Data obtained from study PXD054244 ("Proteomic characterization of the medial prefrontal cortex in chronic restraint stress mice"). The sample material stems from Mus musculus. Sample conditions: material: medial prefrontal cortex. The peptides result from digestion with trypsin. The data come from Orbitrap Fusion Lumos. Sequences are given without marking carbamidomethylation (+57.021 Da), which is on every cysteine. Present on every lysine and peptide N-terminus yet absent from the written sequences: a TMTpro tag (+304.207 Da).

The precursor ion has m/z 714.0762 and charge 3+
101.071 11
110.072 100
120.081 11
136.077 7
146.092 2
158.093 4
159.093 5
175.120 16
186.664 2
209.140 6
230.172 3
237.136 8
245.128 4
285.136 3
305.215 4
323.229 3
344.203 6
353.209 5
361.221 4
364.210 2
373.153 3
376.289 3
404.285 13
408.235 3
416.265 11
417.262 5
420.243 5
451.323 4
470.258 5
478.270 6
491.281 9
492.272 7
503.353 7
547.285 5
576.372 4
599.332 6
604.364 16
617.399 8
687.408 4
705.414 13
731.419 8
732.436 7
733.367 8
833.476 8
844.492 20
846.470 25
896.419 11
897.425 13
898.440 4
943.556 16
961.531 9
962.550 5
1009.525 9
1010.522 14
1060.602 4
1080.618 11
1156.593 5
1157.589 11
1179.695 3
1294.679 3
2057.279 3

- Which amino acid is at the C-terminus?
  The residue is arginine (R).

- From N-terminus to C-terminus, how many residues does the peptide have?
  It contains 16 residues.

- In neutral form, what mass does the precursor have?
  2139.207 Da; that is (m/z − 1.00728) times 3.

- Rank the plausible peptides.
  DALTQQVHVLSLDQIR
Match probability: 99%

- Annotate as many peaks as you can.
  110.07 [immonium H], 844.49 [y_7], 604.36 [b_3], 175.12 [y_1], 943.56 [y_8], 705.41 [b_4], 101.07 [immonium Q], 1080.62 [y_9], 416.27 [y_3], 491.28 [b_2], 961.53 [b_6], 833.48 [b_5], 237.14 [int. VH], 599.33 [b_8^2+], 209.14 [int. VH-CO], 420.24 [b_1], 687.41 [b_4-H2O], 576.37 [a_3], 1060.60 [b_7], 158.09 [y_1-NH3], 305.22 [whole tag], 1179.70 [y_10]
Probably co-isolated: VVNNDHFLYWGEVSR (3+), giving 361.22 [y_3], 503.35 [b_2], 547.29 [y_5], 617.40 [b_3], 733.37 [y_6], 846.47 [b_5]